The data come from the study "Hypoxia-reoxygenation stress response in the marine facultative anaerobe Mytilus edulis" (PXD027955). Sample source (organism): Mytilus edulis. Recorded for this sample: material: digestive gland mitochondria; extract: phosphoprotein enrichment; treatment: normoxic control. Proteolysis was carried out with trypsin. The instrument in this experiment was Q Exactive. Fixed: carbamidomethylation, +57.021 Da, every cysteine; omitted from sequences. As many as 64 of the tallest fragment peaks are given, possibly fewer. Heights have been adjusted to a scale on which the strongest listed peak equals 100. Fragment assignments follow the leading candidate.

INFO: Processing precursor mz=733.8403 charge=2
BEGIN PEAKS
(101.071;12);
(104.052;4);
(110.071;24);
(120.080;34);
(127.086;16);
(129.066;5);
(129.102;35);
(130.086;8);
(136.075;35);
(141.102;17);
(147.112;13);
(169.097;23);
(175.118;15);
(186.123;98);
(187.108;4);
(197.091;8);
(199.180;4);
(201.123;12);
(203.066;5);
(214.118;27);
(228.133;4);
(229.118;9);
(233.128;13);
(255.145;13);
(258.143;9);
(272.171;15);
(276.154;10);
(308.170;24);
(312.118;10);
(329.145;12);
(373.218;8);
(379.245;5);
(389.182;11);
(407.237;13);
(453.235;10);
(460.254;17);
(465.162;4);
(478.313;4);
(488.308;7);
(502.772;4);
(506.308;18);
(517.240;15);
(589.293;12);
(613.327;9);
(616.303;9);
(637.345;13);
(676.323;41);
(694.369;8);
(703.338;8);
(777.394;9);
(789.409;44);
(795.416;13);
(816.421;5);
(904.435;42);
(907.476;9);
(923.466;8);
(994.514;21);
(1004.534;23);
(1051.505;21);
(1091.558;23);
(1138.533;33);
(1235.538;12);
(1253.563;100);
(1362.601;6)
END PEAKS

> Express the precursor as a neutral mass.
It is 1465.666 Da, since (m/z − 1.00728) × 2 gives that value.

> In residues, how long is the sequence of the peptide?
Length: 13 residues.

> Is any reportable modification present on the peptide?
No, none to report.

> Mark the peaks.
175.118: y1, 272.171: y2, 373.218: y3, 460.254: y4, 589.293: y5, 676.323: y6, 789.409: y7, 904.435: y8, 1051.505: y9, 1138.533: y10, 1253.563: y11, 214.118: b2, 329.145: b3, 255.145: y2-NH3, 197.091: b2-NH3, 312.118: b3-NH3, 186.123: a2, 201.123: internal LS, 203.066: internal DS, 229.118: internal DL, 465.162: internal DSFD, 120.080: immonium F

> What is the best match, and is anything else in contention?
NVDSFDLSESTPR
Match confidence: firm, 99%

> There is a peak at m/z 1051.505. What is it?
For m/z 1051.505, the assignment is y9: the last 9 residues (FDLSESTPR), charge 1+.

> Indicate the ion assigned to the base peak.
The peak at m/z 1253.563 belongs to y11, i.e. the last 11 residues (DSFDLSESTPR), charge 1+.

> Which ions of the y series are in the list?
y1, y2, y3, y4, y5, y6, y7, y8, y9, y10 and y11.